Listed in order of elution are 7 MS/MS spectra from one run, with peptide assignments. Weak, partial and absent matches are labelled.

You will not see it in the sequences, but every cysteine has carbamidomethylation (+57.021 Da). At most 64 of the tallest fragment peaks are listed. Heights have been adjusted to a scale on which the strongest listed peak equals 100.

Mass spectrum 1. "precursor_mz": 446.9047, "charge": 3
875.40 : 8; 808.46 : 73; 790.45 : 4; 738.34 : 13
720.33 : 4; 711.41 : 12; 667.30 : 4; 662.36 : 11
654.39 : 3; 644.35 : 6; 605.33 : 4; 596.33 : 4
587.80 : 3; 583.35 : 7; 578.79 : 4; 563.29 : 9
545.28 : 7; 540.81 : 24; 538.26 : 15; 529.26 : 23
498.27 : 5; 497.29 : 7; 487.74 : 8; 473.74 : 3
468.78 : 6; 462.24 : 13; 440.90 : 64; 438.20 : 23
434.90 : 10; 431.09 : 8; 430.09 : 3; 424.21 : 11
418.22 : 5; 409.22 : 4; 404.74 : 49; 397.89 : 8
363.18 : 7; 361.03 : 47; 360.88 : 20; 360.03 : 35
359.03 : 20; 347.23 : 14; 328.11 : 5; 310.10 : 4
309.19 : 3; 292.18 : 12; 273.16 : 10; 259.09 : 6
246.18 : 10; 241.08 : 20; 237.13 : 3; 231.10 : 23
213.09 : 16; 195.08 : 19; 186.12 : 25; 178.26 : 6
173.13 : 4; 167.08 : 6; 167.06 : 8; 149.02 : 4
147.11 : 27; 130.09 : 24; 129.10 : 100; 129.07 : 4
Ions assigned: [(129.10, "y1-H2O"), (808.46, "y8"), (440.90, "parent-H2O 3+"), (404.74, "y8 2+"), (147.11, "y1"), (186.12, "internal GK"), (130.09, "y1-NH3"), (540.81, "y11 2+"), (438.20, "b9-H2O 2+"), (231.10, "a2"), (360.88, "y11 3+"), (241.08, "b2-H2O"), (538.26, "b11-H2O 2+"), (347.23, "y3"), (738.34, "b8-H2O"), (462.24, "internal PGAHV"), (711.41, "y7"), (292.18, "y5 2+"), (273.16, "internal SGK"), (246.18, "y2"), (563.29, "internal PGAHVT"), (875.40, "b9-H2O"), (487.74, "b10-H2O 2+"), (497.29, "y10 2+"), (583.35, "y5"), (363.18, "internal PGAH"), (259.09, "b2"), (468.78, "y9 2+"), (328.11, "b3-H2O"), (129.07, "internal GA"), (790.45, "y8-H2O"), (409.22, "internal AHVT"), (667.30, "b7-H2O"), (605.33, "y12 2+"), (596.33, "y12-H2O 2+"), (237.13, "internal HV"), (654.39, "y6"), (587.80, "b12-H2O 2+")]
Top hit: EESGKPGAHVTVK [almost certain, 99%]
Share of listed intensity explained: 70% | Backbone bonds with an ion: 11 of 12

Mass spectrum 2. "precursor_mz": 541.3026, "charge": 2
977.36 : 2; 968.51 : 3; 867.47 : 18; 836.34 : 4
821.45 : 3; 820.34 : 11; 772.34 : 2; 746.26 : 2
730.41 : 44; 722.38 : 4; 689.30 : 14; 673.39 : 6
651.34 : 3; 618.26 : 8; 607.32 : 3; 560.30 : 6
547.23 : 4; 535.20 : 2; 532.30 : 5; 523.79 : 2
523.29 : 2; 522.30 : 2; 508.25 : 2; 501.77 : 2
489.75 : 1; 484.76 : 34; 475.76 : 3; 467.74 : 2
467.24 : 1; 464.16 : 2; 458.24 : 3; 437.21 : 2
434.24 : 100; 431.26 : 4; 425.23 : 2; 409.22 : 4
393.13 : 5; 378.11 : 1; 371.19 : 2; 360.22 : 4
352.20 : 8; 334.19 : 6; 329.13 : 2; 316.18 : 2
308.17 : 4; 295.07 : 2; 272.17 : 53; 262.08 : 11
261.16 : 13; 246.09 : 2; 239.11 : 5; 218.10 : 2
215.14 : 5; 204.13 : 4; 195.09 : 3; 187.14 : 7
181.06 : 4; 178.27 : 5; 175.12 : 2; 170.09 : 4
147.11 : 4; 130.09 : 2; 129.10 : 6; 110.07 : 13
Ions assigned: [(434.24, "y9 2+"), (730.41, "y8"), (484.76, "y10 2+"), (867.47, "y9"), (261.16, "y3"), (110.07, "H immonium"), (352.20, "b3"), (187.14, "a2"), (673.39, "y7"), (334.19, "b3-H2O"), (560.30, "y6"), (129.10, "y1-H2O"), (215.14, "b2"), (239.11, "internal TH"), (532.30, "parent-H2O 2+"), (722.38, "b7"), (204.13, "y2"), (409.22, "b4"), (308.17, "internal HGI"), (147.11, "y1"), (431.26, "y5"), (360.22, "y4"), (821.45, "b8"), (195.09, "internal HG"), (475.76, "y10-H2O 2+"), (968.51, "y10"), (651.34, "b6"), (522.30, "b5"), (130.09, "y1-NH3"), (371.19, "internal GIEA"), (437.21, "internal HGIE"), (425.23, "y9-H2O 2+")]
Top hit: ITHGIEAVGGK [almost certain, 99%]
Share of listed intensity explained: 67% | Backbone bonds with an ion: 10 of 10
Further peaks fit a co-eluting peptide: NM(+15.99)MAACDPR [z=2] - y1 175.12, b2 262.08, y2 272.17, b3 393.13, b4 464.16, b5 535.20, y4 547.23, y5 618.26, y6 689.30, y7 820.34

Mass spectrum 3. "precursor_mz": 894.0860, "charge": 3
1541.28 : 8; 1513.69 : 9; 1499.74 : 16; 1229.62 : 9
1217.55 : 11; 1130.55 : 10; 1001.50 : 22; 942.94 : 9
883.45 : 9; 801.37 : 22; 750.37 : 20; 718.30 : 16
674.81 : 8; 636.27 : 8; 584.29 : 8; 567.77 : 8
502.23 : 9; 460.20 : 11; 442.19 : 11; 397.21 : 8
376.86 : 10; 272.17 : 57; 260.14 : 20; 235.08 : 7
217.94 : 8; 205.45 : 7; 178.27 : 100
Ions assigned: [(272.17, "y2"), (718.30, "y6"), (1130.55, "y10-H2O"), (1513.69, "y13"), (584.29, "b11 2+"), (397.21, "internal VPEA")]
Top hit: ERVPEAQTGQASDYGLFLSDEDPR [about even, 60%]

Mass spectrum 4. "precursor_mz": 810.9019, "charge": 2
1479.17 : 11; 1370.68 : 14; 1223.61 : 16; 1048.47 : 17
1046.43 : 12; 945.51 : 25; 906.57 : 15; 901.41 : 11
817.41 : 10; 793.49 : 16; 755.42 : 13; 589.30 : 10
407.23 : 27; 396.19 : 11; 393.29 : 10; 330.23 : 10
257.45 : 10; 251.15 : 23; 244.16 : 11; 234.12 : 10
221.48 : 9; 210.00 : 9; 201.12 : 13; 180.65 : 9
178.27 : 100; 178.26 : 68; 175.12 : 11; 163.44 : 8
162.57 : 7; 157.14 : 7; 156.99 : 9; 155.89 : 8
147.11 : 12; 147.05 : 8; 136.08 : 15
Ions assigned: [(407.23, "y3"), (1048.47, "y8"), (136.08, "Y immonium"), (201.12, "b2"), (147.11, "y1"), (901.41, "y7"), (244.16, "a3")]
Top hit: ISATSIFFESMPYK [highly likely, 90%]
Share of listed intensity explained: 19% | Backbone bonds with an ion: 5 of 13

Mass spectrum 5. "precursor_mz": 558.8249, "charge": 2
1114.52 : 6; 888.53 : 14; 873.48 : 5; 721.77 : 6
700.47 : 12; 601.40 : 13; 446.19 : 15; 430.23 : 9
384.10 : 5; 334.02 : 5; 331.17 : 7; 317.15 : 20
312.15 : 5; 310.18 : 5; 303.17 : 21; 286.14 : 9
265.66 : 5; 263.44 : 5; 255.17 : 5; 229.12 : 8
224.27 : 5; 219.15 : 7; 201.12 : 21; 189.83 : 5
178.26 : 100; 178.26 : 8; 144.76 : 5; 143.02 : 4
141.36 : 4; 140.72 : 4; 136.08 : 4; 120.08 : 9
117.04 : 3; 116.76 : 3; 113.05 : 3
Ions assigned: [(201.12, "a2"), (888.53, "y8"), (601.40, "y5"), (700.47, "y6"), (286.14, "b3"), (229.12, "b2")]
Top hit: DLGMVTILVR [highly likely, 90%]
Share of listed intensity explained: 21% | Backbone bonds with an ion: 4 of 9

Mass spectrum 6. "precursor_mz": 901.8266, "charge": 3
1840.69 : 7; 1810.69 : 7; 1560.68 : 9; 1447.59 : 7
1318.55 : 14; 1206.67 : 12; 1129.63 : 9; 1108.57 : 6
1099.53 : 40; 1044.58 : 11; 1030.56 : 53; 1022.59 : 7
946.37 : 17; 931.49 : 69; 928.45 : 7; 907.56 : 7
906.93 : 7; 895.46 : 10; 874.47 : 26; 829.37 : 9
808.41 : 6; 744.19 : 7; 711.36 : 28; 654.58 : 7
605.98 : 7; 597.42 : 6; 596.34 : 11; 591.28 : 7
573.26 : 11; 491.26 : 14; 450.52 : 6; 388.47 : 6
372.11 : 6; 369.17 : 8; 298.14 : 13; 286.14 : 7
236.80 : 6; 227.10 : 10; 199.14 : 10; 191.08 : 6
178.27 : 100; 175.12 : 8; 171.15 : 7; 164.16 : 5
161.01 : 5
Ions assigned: [(931.49, "y9"), (1030.56, "y10"), (874.47, "y8"), (491.26, "y4"), (298.14, "internal PEA"), (1206.67, "b12"), (596.34, "internal PQGSIL"), (199.14, "b2"), (1129.63, "y11"), (369.17, "internal PEAA"), (175.12, "y1"), (1022.59, "b10"), (171.15, "a2"), (907.56, "b9")]
Top hit: VVIPQGSILDPSPEAAVVGGNVLTSQR [highly likely, 90%]
Share of listed intensity explained: 40% | Backbone bonds with an ion: 10 of 26

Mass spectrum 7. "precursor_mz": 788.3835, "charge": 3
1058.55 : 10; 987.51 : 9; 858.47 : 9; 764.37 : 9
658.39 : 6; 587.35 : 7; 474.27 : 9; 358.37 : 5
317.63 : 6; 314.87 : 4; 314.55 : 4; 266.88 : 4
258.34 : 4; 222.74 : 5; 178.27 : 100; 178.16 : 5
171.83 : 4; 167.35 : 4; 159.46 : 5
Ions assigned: [(1058.55, "y10"), (764.37, "y14 2+"), (987.51, "y9"), (858.47, "y8"), (474.27, "y4"), (587.35, "y5"), (658.39, "y6")]
Top hit: EIFDIAFPDEQAEAEALAVER [highly likely, 90%]
Share of listed intensity explained: 28% | Backbone bonds with an ion: 7 of 20

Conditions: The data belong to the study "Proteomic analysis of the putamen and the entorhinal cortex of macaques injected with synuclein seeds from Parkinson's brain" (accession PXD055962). The sample: organism: Papio (baboon). The sample was digested using trypsin. Note that the data were acquired on Orbitrap Fusion Lumos with HCD fragmentation.